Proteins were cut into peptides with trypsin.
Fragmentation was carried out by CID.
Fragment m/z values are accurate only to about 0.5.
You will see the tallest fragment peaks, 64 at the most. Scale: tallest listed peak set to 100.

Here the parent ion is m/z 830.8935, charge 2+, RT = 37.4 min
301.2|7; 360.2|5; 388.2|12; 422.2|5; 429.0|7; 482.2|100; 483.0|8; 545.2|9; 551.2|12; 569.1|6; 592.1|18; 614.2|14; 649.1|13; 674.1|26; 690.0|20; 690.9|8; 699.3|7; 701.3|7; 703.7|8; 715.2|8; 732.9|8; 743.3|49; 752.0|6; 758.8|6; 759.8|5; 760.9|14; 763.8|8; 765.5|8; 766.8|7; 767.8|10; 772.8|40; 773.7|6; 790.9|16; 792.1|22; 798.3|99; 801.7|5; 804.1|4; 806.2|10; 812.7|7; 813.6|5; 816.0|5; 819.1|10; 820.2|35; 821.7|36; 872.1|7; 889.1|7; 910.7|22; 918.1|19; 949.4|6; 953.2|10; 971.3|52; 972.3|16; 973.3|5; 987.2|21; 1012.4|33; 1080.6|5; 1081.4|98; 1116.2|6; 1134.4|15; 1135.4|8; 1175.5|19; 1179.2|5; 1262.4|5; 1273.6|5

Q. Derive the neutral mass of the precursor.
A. The neutral mass is 1659.772 Da, from (m/z − 1.00728) × 2.

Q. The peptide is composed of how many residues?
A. Number of residues: 13.

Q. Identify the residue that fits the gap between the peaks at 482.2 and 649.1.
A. A gap of 166.9 fits serine (S) with phosphorylation, residue mass 167.0.

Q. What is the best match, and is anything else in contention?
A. [+229.1629]-ASPEEPGDS[+79.9663]PPLR
Reliability: 99%

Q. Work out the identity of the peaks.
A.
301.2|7 b1; 360.2|5 a2; 388.2|12 b2; 422.2|5 n/a; 429.0|7 n/a; 482.2|100 y4; 483.0|8 y4+i; 545.2|9 n/a; 551.2|12 y5-H3PO4; 569.1|6 n/a; 592.1|18 n/a; 614.2|14 b4; 649.1|13 y5; 674.1|26 n/a; 690.0|20 n/a; 690.9|8 n/a; 699.3|7 n/a; 701.3|7 n/a; 703.7|8 n/a; 715.2|8 a5; 732.9|8 n/a; 743.3|49 b5; 752.0|6 n/a; 758.8|6 n/a; 759.8|5 n/a; 760.9|14 n/a; 763.8|8 n/a; 765.5|8 n/a; 766.8|7 n/a; 767.8|10 n/a; 772.8|40 n/a; 773.7|6 n/a; 790.9|16 n/a; 792.1|22 n/a; 798.3|99 n/a; 801.7|5 n/a; 804.1|4 n/a; 806.2|10 n/a; 812.7|7 n/a; 813.6|5 n/a; 816.0|5 n/a; 819.1|10 n/a; 820.2|35 y8-H3PO4; 821.7|36 p-H2O^2; 872.1|7 n/a; 889.1|7 n/a; 910.7|22 n/a; 918.1|19 n/a; 949.4|6 y9-H3PO4; 953.2|10 n/a; 971.3|52 n/a; 972.3|16 n/a; 973.3|5 n/a; 987.2|21 n/a; 1012.4|33 b8; 1080.6|5 n/a; 1081.4|98 b9-H3PO4; 1116.2|6 n/a; 1134.4|15 n/a; 1135.4|8 n/a; 1175.5|19 y11-H3PO4; 1179.2|5 n/a; 1262.4|5 y12-H3PO4; 1273.6|5 y11